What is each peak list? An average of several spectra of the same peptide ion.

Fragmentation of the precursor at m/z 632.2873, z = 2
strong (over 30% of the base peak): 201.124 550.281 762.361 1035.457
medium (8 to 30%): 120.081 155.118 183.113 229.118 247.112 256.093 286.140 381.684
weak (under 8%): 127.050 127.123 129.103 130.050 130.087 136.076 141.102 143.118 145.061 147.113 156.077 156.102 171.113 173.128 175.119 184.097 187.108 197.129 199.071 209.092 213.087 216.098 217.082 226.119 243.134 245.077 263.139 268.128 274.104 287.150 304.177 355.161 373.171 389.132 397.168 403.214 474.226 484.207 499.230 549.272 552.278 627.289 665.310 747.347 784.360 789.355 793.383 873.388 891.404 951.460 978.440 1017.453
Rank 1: DIGSEPDFRPM
Estimated confidence: 99%
Modified residues: none | Cleavages seen: 8 of 10 | Protein's organism: Escherichia coli
Fragment matches:
mz,ion
201.124,a2
550.281,y4
762.361,y6
1035.457,y9
229.118,b2
381.684,y6++
286.140,b3
247.112,y2
120.081,imm(F)
256.093,GSE-H2O internal
665.310,y5
891.404,y7
304.177,FR internal
978.440,y8
355.161,b4-H2O
403.214,y3
127.050,GS-H2O internal
199.071,SE-H2O internal
145.061,GS internal
213.087,PD internal
873.388,y7-H2O
373.171,b4
171.113,IG internal
484.207,b5-H2O
274.104,GSE internal
268.128,b3-H2O
143.118,IG-CO internal
217.082,SE internal

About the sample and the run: Source organism: Escherichia coli. Ions fragmented via HCD.